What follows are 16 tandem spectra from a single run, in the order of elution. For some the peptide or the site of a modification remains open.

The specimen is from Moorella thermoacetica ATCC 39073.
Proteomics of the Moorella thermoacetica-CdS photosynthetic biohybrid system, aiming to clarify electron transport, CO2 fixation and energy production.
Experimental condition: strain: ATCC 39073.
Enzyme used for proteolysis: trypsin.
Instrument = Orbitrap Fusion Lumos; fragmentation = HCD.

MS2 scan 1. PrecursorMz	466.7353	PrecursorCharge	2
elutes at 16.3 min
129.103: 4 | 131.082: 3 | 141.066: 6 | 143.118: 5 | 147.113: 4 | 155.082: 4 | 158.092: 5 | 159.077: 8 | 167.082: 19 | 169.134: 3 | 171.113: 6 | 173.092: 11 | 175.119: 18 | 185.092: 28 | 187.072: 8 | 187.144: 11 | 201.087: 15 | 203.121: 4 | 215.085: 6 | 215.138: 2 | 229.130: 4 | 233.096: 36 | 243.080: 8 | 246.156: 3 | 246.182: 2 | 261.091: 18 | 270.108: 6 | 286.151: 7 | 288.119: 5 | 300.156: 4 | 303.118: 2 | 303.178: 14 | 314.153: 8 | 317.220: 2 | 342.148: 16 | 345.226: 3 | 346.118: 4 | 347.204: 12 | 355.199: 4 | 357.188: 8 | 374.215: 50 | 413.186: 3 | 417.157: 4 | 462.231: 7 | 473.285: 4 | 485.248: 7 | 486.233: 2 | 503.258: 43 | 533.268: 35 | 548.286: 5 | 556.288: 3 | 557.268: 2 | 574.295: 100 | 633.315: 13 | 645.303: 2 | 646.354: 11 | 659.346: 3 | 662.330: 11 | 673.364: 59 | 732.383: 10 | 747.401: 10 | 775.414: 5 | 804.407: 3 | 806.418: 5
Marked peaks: 175.119 [y1 +R] | 345.226 [y3 +GI] | 473.285 [y4 +Q] | 633.315 [y5 +C[+57.0215]] | 732.383 [y6 +V] | 201.087 [b2 +AE] | 300.156 [b3 +V] | 158.092 [y1-NH3] | 173.092 [a2]
First choice: AEVC[+57.0215]QGIR (0.90)
Molecular formula: C37H65N13O13S
Backbone bonds with an ion: 5 of 7
Order not fixed by the main ion series: A1-E2, G6-I7
Apparently also in the isolation window: EMVAEAGAR/2 at m/z 467.23, with 246.156 [y2] | 261.091 [b2] | 303.178 [y3] | 374.215 [y4] | 503.258 [y5] | 574.295 [y6] | 673.364 [y7] | 804.407 [y8]

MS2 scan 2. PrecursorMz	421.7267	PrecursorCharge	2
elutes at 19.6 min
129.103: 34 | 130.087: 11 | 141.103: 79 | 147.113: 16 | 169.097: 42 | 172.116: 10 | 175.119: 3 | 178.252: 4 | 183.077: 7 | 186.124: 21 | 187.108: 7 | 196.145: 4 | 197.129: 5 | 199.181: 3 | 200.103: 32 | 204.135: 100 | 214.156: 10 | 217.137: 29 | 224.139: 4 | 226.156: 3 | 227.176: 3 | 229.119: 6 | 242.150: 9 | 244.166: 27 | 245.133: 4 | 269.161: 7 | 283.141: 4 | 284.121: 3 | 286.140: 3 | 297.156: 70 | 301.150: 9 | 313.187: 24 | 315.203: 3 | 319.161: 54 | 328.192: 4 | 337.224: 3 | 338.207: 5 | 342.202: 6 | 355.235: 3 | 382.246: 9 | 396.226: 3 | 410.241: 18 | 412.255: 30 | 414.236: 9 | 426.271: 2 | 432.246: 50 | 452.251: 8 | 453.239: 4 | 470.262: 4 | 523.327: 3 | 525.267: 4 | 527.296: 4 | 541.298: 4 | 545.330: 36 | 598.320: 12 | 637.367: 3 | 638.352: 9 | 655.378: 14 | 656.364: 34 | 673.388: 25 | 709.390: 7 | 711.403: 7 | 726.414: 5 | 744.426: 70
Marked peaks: 147.113 [y1 +K] | 244.166 [y2 +P] | 315.203 [y3 +A] | 412.255 [y4 +P] | 598.320 [y6 +AD] | 711.403 [y7 +L] | 245.133 [b2 +ML] | 129.103 [y1-H2O] | 130.087 [y1-NH3] | 226.156 [y2-H2O] | 217.137 [a2]
First choice: MLADPAPK (0.90)
Molecular formula: C37H63N9O11S
Backbone bonds with an ion: 6 of 7
Order not fixed by the main ion series: A3-D4
Apparently also in the isolation window: PAQILDGK/2 at m/z 421.24, with 169.097 [b2] | 204.135 [y2] | 297.156 [b3] | 319.161 [y3] | 410.241 [b4] | 432.246 [y4] | 523.327 [b5] | 545.330 [y5] | 638.352 [b6] | 673.388 [y6] | 744.426 [y7]

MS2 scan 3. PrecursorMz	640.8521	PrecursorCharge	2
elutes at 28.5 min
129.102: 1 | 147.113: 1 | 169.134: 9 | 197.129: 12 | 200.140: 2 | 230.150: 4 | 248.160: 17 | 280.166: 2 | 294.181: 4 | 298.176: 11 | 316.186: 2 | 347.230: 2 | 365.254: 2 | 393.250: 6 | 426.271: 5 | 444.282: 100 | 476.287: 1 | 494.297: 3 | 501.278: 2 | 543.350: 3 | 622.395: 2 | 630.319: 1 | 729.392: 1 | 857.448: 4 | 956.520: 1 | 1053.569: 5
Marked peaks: 501.278 [y5] | 630.319 [y6 +E] | 729.392 [y7 +V] | 857.448 [y9 +GA] | 956.520 [y10 +V] | 1053.569 [y11 +P] | 200.140 [a2]
First choice: QVPVGAVEPGTAR (0.90)
Molecular formula: C55H93N17O18
Backbone bonds with an ion: 6 of 12
Taxon: Moorella thermoacetica
Order not fixed by the main ion series: Q1-V2, G5-A6, P9-R13

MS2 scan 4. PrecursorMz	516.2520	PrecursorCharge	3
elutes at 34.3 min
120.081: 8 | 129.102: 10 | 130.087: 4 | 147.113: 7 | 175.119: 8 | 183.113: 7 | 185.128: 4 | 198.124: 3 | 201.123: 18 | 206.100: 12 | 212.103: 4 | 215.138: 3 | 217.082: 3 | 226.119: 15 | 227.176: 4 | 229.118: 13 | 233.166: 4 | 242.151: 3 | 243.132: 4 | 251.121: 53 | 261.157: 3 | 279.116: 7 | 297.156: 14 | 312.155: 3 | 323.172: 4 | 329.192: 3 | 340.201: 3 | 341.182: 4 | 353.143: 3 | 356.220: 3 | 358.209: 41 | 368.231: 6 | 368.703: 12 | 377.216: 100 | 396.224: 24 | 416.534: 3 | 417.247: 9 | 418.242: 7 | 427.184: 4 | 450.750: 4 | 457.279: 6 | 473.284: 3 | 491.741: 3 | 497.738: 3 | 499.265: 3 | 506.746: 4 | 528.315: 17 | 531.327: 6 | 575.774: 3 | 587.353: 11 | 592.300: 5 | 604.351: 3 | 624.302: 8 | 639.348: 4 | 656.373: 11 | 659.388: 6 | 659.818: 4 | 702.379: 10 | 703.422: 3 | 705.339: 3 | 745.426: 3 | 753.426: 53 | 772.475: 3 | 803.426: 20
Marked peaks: 147.113 [y1 +K] | 705.339 [y5] | 575.774 [y9++] | 624.302 [y10++ +P] | 416.534 [y10+++] | 659.818 [y11++ +A] | 229.118 [b2 +VE] | 129.102 [y1-H2O] | 130.087 [y1-NH3] | 592.300 [y10-CH4SO++] | 201.123 [a2]
First choice: VEAPGMEKPQWM[+15.9949]K (0.70); else VEAPGM[+15.9949]EKPQWMK (0.15)
The fragments leave the site open.
Taxon: Moorella thermoacetica
Apparently also in the isolation window: MFPQAVPNK/2 at m/z 516.27, with 261.157 [y2] | 279.116 [b2] | 358.209 [y3] | 457.279 [y4] | 528.315 [y5] | 656.373 [y6] | 753.426 [y7]

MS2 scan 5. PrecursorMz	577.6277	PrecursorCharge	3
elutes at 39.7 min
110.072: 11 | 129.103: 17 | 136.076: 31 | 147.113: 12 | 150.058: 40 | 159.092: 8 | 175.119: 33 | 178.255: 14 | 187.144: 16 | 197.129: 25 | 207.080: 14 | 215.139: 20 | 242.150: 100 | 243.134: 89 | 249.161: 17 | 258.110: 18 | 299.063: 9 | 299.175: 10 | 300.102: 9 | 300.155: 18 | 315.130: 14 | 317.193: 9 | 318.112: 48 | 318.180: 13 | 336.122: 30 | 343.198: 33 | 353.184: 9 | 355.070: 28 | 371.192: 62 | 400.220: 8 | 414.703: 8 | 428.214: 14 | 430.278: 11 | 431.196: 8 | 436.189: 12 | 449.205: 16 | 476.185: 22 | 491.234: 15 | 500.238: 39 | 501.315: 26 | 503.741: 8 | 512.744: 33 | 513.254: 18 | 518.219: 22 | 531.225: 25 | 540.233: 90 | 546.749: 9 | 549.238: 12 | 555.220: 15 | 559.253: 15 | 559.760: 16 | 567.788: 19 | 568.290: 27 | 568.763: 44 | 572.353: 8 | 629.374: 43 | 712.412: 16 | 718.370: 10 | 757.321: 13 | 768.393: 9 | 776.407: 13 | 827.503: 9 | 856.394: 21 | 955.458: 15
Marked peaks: 175.119 [y1 +R] | 317.193 [y3 +AA] | 430.278 [y4 +I] | 501.315 [y5 +A] | 572.353 [y6 +A] | 629.374 [y7 +G] | 776.407 [y8 +M[+15.9949]] | 757.321 [b7] | 856.394 [b8 +V] | 955.458 [b9 +V] | 712.412 [y8-CH4SO] | 249.161 [a2] | 110.072 [immonium H] | 136.076 [immonium Y]
First choice: YLGGHNDVVM[+15.9949]GAAIAAR (0.99)
Molecular formula: C74H119N23O23S
Backbone bonds with an ion: 9 of 16
Order not fixed by the main ion series: Y1-D7

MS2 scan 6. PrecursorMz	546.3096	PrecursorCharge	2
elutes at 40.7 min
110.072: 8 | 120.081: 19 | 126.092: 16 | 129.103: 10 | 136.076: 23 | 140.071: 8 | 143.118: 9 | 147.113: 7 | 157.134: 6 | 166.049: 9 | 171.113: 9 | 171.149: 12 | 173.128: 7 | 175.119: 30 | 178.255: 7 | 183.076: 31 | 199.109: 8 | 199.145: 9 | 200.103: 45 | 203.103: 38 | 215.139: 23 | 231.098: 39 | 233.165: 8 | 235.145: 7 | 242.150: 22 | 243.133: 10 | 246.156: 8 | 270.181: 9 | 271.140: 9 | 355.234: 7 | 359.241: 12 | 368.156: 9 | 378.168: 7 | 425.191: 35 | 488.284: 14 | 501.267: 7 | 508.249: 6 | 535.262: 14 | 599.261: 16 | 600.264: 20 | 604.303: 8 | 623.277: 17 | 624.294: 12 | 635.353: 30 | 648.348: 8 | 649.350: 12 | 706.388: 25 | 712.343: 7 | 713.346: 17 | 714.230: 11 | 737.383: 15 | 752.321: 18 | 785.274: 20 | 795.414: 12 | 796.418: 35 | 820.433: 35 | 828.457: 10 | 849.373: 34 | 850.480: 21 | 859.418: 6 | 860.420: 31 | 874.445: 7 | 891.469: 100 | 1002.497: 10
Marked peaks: 147.113 [y1 +K] | 624.294 [y5] | 737.383 [y6 +L] | 242.150 [b2 +[+42.0106]-AK] | 355.234 [b3 +L] | 129.103 [y1-H2O] | 136.076 [immonium Y]
First choice: [+42.0106]-AKLLEYQGK (0.65); else AK[+42.0106]LLEYQGK (0.25)
The fragments leave the site open.
Taxon: Moorella thermoacetica
Apparently also in the isolation window: AQANAFELAR/2 at m/z 545.79, with 175.119 [y1] | 200.103 [b2] | 246.156 [y2] | 271.140 [b3] | 359.241 [y3] | 488.284 [y4] | 635.353 [y5] | 706.388 [y6] | 820.433 [y7] | 891.469 [y8]

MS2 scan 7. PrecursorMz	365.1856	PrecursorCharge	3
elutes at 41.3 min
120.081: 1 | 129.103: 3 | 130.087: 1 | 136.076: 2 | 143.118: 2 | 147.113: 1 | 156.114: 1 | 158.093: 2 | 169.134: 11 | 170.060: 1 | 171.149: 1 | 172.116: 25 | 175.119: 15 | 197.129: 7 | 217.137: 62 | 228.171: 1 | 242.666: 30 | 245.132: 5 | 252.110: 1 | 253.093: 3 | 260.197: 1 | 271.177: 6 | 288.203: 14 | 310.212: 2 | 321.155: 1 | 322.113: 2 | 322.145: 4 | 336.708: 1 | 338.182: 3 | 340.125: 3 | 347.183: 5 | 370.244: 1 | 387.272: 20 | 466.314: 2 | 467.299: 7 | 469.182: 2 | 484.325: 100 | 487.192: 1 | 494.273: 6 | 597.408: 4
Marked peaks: 175.119 [y1 +R] | 338.182 [y2 +Y] | 494.273 [y4 +GV] | 253.093 [b2 +DH] | 340.125 [b3 +S] | 487.192 [b4 +F] | 158.093 [y1-NH3] | 321.155 [y2-NH3] | 322.113 [b3-H2O] | 469.182 [b4-H2O] | 120.081 [immonium F] | 136.076 [immonium Y]
First choice: DHSFIGVYR (0.90)
Molecular formula: C50H72N14O14
Backbone bonds with an ion: 6 of 8
Order not fixed by the main ion series: D1-H2, G6-V7

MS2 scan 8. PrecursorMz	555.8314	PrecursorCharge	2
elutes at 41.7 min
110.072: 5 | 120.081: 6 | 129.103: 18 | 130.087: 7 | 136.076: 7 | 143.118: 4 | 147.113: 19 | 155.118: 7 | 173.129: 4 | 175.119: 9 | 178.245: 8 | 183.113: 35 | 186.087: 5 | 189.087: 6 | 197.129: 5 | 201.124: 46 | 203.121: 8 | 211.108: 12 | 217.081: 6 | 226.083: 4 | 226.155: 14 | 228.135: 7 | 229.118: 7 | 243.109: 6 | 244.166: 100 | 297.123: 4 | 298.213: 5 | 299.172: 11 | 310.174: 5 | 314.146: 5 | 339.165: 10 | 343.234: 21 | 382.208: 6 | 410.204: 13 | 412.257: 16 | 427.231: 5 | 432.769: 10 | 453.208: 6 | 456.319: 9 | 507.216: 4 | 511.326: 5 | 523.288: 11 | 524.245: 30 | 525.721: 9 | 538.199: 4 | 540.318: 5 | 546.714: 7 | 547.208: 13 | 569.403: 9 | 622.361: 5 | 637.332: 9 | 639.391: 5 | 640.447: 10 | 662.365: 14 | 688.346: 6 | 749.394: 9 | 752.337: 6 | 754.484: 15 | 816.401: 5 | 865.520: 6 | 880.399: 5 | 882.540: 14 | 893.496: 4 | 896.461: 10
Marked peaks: 147.113 [y1 +K] | 244.166 [y2 +P] | 343.234 [y3 +V] | 456.319 [y4 +L] | 569.403 [y5 +L] | 640.447 [y6 +A] | 754.484 [y7 +N] | 882.540 [y8 +Q] | 229.118 [b2 +EV] | 129.103 [y1-H2O] | 130.087 [y1-NH3] | 226.155 [y2-H2O] | 865.520 [y8-NH3] | 211.108 [b2-H2O] | 339.165 [b3-H2O] | 453.208 [b4-H2O] | 524.245 [b5-H2O] | 637.332 [b6-H2O] | 201.124 [a2] | 186.087 [int(NA)] | 197.129 [int(VP)] | 228.135 [int(VQ)] | 243.109 [int(QN)] | 298.213 [int(ALL)] | 299.172 [int(NAL)] | 314.146 [int(QNA)] | 412.257 [int(NALL)] | 427.231 [int(QNAL)]
First choice: EVQNALLVPK (0.99)
Molecular formula: C50H87N13O15
Backbone bonds with an ion: 8 of 9
Order not fixed by the main ion series: E1-V2

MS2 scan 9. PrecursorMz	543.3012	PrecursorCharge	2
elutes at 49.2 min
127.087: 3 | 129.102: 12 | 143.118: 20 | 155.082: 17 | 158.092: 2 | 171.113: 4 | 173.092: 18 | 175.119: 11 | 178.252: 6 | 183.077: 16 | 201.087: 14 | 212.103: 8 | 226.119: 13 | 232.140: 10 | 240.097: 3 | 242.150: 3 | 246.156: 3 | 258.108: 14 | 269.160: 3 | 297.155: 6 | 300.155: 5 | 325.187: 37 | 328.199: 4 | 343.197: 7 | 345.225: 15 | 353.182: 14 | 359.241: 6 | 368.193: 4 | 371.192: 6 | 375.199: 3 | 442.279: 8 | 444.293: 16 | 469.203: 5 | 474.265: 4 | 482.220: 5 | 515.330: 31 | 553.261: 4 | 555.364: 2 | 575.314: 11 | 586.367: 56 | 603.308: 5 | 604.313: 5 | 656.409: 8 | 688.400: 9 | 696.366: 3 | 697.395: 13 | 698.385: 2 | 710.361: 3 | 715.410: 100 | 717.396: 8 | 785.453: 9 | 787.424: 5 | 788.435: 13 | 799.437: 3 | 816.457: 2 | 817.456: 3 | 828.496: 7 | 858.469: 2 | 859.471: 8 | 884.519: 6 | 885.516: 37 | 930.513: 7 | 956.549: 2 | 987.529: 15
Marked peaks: 175.119 [y1 +R] | 232.140 [y2 +G] | 345.225 [y3 +I] | 444.293 [y4 +V] | 515.330 [y5 +A] | 586.367 [y6 +A] | 715.410 [y7 +E] | 828.496 [y8 +I] | 885.516 [y9 +G] | 956.549 [y10 +A] | 201.087 [b2 +EA] | 258.108 [b3 +G] | 371.192 [b4 +I] | 158.092 [y1-NH3] | 328.199 [y3-NH3] | 697.395 [y7-H2O] | 698.385 [y7-NH3] | 183.077 [b2-H2O] | 240.097 [b3-H2O] | 353.182 [b4-H2O] | 482.220 [b5-H2O] | 553.261 [b6-H2O] | 173.092 [a2] | 343.197 [a4] | 143.118 [int(GI-CO)] | 171.113 [int(GI)] | 242.150 [int(AGI)] | 300.155 [int(GIE)]
First choice: EAGIEAAVIGR (0.99)
Molecular formula: C46H80N14O16
Backbone bonds with an ion: 10 of 10
Order not fixed by the main ion series: none
Apparently also in the isolation window: VKPGAGGEIQLTDALR/3 at m/z 542.31, with 359.241 [y3] | 474.265 [y4] | 575.314 [y5] | 688.400 [y6] | 696.366 [b8] | 816.457 [y7]

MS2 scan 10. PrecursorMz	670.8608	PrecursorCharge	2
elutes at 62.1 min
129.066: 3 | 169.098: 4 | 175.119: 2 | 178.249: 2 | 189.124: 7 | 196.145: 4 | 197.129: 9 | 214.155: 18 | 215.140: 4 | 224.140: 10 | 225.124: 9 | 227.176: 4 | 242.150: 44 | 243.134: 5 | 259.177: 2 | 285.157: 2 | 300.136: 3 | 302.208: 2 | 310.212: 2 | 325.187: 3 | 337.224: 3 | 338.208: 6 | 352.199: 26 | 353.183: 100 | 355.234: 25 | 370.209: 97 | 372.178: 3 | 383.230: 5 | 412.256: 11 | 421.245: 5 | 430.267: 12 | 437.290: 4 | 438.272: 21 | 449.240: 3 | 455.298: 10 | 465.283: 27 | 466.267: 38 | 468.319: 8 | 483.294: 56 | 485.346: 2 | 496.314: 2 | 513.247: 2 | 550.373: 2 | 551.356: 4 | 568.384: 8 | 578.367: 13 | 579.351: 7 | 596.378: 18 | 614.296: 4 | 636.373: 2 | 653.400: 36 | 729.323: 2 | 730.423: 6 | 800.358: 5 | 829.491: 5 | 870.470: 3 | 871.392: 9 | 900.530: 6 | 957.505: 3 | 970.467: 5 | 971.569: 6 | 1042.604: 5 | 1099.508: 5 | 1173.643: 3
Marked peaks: 175.119 [y1 +R] | 870.470 [y7] | 957.505 [y8 +S] | 285.157 [b3 +GNI]
First choice: GNIVSPEEIINR (0.90)
Molecular formula: C57H97N17O20
Backbone bonds with an ion: 4 of 11
Order not fixed by the main ion series: G1-I3, P6-N11
Apparently also in the isolation window: LEEVAADFYER/2 at m/z 671.32, with 243.134 [b2] | 372.178 [b3] | 614.296 [y4] | 729.323 [y5] | 800.358 [y6] | 871.392 [y7] | 970.467 [y8] | 1099.508 [y9]

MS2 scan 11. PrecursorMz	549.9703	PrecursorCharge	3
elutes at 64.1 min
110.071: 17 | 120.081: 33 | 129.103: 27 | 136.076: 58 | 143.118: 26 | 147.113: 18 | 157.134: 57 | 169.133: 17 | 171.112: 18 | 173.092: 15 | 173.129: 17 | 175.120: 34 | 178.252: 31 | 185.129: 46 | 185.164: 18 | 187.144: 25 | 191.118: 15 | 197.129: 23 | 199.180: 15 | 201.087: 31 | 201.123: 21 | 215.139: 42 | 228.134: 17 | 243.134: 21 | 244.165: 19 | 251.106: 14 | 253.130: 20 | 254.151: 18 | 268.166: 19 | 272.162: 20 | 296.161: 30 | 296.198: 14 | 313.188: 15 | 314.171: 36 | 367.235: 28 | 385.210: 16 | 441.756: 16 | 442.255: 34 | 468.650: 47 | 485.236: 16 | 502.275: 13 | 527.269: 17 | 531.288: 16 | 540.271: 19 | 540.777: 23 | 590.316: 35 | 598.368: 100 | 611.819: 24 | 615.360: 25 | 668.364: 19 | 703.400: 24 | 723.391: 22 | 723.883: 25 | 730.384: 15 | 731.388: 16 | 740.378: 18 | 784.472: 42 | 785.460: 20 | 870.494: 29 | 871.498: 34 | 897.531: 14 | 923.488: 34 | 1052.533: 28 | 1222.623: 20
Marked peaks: 147.113 [y1 +K] | 590.316 [y5] | 703.400 [y6 +L] | 923.488 [y8 +GY] | 1052.533 [y9 +E] | 1222.623 [y11 +GI] | 611.819 [y11++] | 668.364 [y12++ +L] | 185.129 [b2 +LA] | 313.188 [b3 +Q] | 129.103 [y1-H2O] | 723.391 [y13-H2O++] | 723.883 [y13-NH3++] | 296.161 [b3-NH3] | 157.134 [a2] | 136.076 [immonium Y]
First choice: LAQLGIEGYLGEEKK (0.99)
Molecular formula: C74H122N18O24
Backbone bonds with an ion: 8 of 14
Taxon: Moorella thermoacetica
Order not fixed by the main ion series: L1-A2, G5-I6, G8-Y9, G11-K14

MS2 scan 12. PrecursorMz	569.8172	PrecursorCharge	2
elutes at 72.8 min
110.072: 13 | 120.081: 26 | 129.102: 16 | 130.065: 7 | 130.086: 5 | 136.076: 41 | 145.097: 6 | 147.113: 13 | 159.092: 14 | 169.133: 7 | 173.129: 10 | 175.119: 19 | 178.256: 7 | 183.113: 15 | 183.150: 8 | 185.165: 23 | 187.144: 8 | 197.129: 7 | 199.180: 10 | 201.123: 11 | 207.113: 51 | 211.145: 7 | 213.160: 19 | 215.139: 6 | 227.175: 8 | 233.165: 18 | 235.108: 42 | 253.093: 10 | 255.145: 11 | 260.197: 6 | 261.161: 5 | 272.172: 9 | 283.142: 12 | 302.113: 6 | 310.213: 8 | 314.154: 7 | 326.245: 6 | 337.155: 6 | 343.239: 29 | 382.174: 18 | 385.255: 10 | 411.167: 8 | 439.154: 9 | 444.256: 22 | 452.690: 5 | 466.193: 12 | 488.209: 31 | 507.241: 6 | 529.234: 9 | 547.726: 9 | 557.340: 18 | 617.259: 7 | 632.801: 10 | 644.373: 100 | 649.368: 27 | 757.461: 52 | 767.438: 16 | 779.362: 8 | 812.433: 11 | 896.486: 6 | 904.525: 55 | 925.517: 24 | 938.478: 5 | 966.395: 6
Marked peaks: 175.119 [y1 +R] | 272.172 [y2 +P] | 444.256 [y4 +TA] | 557.340 [y5 +L] | 644.373 [y6 +S] | 757.461 [y7 +I] | 904.525 [y8 +F] | 235.108 [b2 +AY] | 382.174 [b3 +F] | 255.145 [y2-NH3] | 207.113 [a2] | 173.129 [int(IS-CO)] | 183.113 [int(IS-H2O)] | 187.144 [int(LT-CO)] | 197.129 [int(LT-H2O)] | 201.123 [int(IS)] | 215.139 [int(LT)] | 233.165 [int(FI-CO)] | 261.161 [int(FI)] | 120.081 [immonium F] | 136.076 [immonium Y]
First choice: AYFISLTAPR (0.99)
Molecular formula: C54H83N13O14
Backbone bonds with an ion: 7 of 9
Order not fixed by the main ion series: A1-Y2, T7-A8
Apparently also in the isolation window: VILYPLTYR/2 at m/z 569.34, with 213.160 [b2] | 326.245 [b3] | 649.368 [y5] | 812.433 [y6] | 925.517 [y7]

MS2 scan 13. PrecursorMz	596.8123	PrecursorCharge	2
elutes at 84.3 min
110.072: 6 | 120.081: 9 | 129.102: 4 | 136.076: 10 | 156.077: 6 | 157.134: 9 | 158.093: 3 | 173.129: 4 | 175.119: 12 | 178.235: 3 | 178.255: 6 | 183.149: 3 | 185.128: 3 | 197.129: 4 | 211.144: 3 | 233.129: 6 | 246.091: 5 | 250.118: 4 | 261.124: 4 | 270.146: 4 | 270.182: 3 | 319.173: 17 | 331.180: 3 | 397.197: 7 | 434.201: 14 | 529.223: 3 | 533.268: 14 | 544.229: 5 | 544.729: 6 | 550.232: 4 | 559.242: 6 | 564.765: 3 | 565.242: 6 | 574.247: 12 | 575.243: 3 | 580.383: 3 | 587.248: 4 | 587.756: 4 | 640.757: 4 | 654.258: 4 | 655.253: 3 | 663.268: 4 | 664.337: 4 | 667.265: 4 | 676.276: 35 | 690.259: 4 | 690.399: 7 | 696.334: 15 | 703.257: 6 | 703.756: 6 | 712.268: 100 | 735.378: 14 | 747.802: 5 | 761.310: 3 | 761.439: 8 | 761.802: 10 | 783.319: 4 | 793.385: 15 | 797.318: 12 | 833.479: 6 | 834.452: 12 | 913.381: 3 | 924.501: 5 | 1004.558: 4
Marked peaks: 175.119 [y1 +R] | 664.337 [y5] | 735.378 [y6 +A] | 834.452 [y7 +V] | 1004.558 [y9 +GL] | 246.091 [b3 +GMG] | 158.093 [y1-NH3] | 120.081 [immonium F]
First choice: GMGLVAEVFNR (0.90)
Molecular formula: C52H85N15O15S
Backbone bonds with an ion: 6 of 10
Order not fixed by the main ion series: G1-M2, E7-N10
Apparently also in the isolation window: GVLYAGLMLTR/2 at m/z 597.34, with 270.182 [b3] | 690.399 [y6] | 761.439 [y7] | 924.501 [y8]

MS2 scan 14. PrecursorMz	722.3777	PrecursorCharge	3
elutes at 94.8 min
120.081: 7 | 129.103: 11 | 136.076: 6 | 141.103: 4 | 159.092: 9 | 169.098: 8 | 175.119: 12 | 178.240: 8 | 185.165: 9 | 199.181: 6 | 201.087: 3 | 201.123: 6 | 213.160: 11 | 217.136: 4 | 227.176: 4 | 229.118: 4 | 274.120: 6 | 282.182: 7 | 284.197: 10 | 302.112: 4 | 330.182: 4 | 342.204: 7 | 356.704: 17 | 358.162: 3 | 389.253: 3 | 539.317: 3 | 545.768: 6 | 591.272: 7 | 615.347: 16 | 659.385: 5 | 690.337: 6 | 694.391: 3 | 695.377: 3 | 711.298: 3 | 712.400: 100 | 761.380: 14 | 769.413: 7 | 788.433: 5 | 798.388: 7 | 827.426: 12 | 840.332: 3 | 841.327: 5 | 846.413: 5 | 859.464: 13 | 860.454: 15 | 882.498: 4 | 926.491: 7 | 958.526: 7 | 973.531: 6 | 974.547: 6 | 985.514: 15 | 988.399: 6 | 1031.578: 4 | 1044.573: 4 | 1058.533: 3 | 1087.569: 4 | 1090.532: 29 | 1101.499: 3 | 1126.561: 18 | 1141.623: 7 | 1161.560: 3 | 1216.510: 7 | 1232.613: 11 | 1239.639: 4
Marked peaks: 175.119 [y1 +R] | 389.253 [y3 +TL] | 615.347 [y5 +PE] | 712.400 [y6 +P] | 356.704 [y6++] | 827.426 [y7 +D] | 926.491 [y8 +V] | 201.087 [b2 +AE] | 539.317 [b5 +KPI] | 769.413 [b7 +TE] | 882.498 [b8 +L] | 1126.561 [b10 +ED] | 1239.639 [b11 +L] | 694.391 [y6-H2O] | 695.377 [y6-NH3] | 358.162 [int(LED)]
First choice: AEKPITELEDLVDPPETLR (0.90)
Molecular formula: C95H157N23O34
Backbone bonds with an ion: 11 of 18
Order not fixed by the main ion series: A1-E2, K3-I5, T6-E7, E9-D10, P15-E16, T17-L18
Apparently also in the isolation window: DWPALVAVGEETR/2 at m/z 721.87, with 302.112 [b2] | 591.272 [y5] | 761.380 [y7] | 860.454 [y8] | 973.531 [y9] | 1044.573 [y10] | 1141.623 [y11]

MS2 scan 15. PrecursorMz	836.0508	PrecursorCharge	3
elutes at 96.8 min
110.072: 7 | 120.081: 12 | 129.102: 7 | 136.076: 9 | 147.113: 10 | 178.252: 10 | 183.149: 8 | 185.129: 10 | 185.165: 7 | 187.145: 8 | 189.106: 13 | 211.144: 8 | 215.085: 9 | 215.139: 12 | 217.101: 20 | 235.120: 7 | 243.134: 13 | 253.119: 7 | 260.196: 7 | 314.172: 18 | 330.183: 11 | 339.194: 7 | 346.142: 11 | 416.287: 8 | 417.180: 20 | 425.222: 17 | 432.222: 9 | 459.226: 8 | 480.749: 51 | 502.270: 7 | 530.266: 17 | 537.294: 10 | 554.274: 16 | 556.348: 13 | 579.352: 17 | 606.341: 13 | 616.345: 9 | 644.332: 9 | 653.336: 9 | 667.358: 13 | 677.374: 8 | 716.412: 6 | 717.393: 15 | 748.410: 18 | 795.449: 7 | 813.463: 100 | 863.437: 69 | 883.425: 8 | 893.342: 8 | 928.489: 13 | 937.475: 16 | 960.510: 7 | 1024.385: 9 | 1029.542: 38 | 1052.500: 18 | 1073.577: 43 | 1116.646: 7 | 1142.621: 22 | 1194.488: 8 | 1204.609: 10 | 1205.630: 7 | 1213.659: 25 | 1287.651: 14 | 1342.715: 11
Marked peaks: 616.345 [y6] | 717.393 [y7 +T] | 937.475 [y9 +GY] | 1052.500 [y10 +D] | 893.342 [b8] | 1024.385 [b9 +M] | 1194.488 [b11 +IG] | 863.437 [y8-NH3] | 432.222 [y8-NH3++] | 110.072 [immonium H] | 120.081 [immonium F] | 136.076 [immonium Y]
First choice: TAM[+15.9949]SHGYEMIGFLDGYTGVVEGR (0.85); else TAMSHGYEM[+15.9949]IGFLDGYTGVVEGR (0.05)
The fragments leave the site open.
Molecular formula: C109H164N28O36S2
Backbone bonds with an ion: 7 of 22
Order not fixed by the main ion series: T1-E8, I10-G11, F12-L13, G15-Y16, G18-R23

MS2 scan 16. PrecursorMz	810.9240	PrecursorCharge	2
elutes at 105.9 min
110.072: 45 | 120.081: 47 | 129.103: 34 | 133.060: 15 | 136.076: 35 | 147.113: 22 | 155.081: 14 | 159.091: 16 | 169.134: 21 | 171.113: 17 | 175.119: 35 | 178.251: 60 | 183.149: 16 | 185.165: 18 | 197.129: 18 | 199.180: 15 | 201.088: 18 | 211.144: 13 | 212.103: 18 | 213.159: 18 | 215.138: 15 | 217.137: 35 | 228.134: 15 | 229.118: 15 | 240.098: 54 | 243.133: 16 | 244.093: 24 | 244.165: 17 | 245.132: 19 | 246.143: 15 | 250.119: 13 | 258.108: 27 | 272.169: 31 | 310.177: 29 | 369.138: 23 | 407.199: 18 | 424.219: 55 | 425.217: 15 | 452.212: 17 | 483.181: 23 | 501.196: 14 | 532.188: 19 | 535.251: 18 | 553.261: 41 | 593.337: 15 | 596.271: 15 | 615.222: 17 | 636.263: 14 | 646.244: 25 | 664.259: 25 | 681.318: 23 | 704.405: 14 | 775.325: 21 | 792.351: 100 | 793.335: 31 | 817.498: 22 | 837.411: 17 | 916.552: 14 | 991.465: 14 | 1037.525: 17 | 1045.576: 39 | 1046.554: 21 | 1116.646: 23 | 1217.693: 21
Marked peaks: 175.119 [y1 +R] | 272.169 [y2 +P] | 704.405 [y6] | 817.498 [y7 +I] | 916.552 [y8 +V] | 1116.646 [y10 +AE] | 1217.693 [y11 +T] | 120.081 [immonium F]
First choice: GQSMTAEVIATFLPR (0.90)
Molecular formula: C71H117N19O22S
Backbone bonds with an ion: 7 of 14
Order not fixed by the main ion series: G1-M4, A6-E7, A10-L13